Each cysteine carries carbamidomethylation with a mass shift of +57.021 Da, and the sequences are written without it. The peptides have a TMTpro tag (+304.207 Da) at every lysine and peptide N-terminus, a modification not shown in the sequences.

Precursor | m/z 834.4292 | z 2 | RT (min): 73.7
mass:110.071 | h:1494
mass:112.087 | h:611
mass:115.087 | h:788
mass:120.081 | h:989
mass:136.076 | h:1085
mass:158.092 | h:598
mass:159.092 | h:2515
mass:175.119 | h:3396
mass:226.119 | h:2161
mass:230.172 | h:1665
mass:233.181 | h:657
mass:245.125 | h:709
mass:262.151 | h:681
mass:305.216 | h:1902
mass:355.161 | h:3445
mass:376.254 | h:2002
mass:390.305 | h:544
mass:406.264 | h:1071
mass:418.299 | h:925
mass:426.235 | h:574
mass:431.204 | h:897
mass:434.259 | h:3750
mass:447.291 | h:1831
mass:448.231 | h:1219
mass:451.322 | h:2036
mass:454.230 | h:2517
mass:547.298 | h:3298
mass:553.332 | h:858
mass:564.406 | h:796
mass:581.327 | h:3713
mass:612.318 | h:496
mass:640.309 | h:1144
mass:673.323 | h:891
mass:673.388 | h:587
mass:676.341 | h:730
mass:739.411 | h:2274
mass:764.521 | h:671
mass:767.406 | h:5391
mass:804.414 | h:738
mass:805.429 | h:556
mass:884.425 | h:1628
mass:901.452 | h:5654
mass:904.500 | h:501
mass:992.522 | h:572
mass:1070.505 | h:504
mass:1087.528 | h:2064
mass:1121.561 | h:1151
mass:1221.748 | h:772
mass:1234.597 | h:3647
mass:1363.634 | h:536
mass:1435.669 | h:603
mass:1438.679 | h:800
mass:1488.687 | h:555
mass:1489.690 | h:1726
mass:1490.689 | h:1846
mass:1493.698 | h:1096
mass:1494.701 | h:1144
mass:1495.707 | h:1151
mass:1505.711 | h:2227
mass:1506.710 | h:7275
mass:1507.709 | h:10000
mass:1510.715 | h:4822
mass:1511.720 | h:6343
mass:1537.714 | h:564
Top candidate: EFWPQEVWSR - 0.99
Monoisotopic mass: 1666.8428 Da | Precursor mass error: +0.6 ppm | Neutral mass: 1666.844 Da | Order not shown by the fragments: P4-Q5
Peak annotations: 112.087 -> immonium R-NH3; 120.081 -> immonium F; 158.092 -> y1-NH3; 159.092 -> immonium W; 175.119 -> y1; 226.119 -> internal-PQ; 245.125 -> y2-NH3; 262.151 -> y2; 305.216 -> cleaved tag; 355.161 -> internal-PQE; 406.264 -> a1; 431.204 -> y3-NH3; 434.259 -> b1; 448.231 -> y3; 454.230 -> internal-PQEV; 547.298 -> y4; 553.332 -> a2; 581.327 -> b2; 640.309 -> internal-PQEVW; 676.341 -> y5; 739.411 -> a3; 767.406 -> b3; 884.425 -> y7-NH3; 901.452 -> y7; 992.522 -> b5; 1070.505 -> y8-NH3; 1087.528 -> y8; 1121.561 -> b6; 1234.597 -> y9

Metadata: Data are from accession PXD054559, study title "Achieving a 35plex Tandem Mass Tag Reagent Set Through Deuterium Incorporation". The sample material stems from Homo sapiens. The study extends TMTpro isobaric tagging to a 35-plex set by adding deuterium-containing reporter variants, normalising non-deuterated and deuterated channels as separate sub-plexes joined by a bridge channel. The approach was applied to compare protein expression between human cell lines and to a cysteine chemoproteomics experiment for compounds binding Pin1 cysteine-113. The sample: material: cells. Digestion enzyme: trypsin. The peptide ions were fragmented by HCD.